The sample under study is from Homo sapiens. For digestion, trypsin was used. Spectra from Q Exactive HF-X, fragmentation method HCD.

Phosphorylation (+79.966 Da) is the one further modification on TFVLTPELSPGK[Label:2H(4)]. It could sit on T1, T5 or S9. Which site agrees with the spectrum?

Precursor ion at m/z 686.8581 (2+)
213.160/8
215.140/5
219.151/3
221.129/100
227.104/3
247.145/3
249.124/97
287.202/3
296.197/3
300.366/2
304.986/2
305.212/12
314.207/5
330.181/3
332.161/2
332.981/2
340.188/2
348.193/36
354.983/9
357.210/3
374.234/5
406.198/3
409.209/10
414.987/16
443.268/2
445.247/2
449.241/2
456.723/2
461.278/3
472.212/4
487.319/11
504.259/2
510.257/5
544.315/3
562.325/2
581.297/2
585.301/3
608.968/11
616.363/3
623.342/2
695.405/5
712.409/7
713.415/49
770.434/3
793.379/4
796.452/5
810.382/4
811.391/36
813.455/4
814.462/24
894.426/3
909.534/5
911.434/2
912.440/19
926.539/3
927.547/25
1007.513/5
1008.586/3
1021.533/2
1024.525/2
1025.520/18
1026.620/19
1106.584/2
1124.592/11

Modification site S9, peptide TFVLTPELS[Phospho]PGK[Label:2H(4)]. Take y7^2 at 406.198, y4 at 472.212 and y7 at 811.391: this evidence fits S9 and not T5. The observation of b2 at 249.124, b3 at 348.193 and y7 at 811.391 is consistent with S9 and inconsistent with T1.

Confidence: secure, 99%
Identified fragments: 213.160 (internal VL); 215.140 (internal LT); 219.151 (internal FV-CO); 221.129 (a2); 227.104 (internal PE); 247.145 (internal FV); 249.124 (b2); 287.202 (y3-H2O); 296.197 (internal VLT-H2O); 305.212 (y3); 314.207 (internal VLT); 330.181 (b3-H2O); 340.188 (internal PEL); 348.193 (b3); 357.210 (y7-H3PO4^2); 374.234 (y4-H3PO4); 406.198 (y7^2); 443.268 (b4-H2O); 456.723 (y8^2); 461.278 (b4); 472.212 (y4); 487.319 (y5-H3PO4); 504.259 (y9-H2O^2); 544.315 (b5-H2O); 562.325 (b5); 585.301 (y5); 616.363 (y6-H3PO4); 713.415 (y7-H3PO4); 793.379 (y7-H2O); 811.391 (y7); 814.462 (y8-H3PO4); 894.426 (y8-H2O); 912.440 (y8); 927.547 (y9-H3PO4); 1007.513 (y9-H2O); 1025.520 (y9); 1026.620 (y10-H3PO4); 1106.584 (y10-H2O); 1124.592 (y10)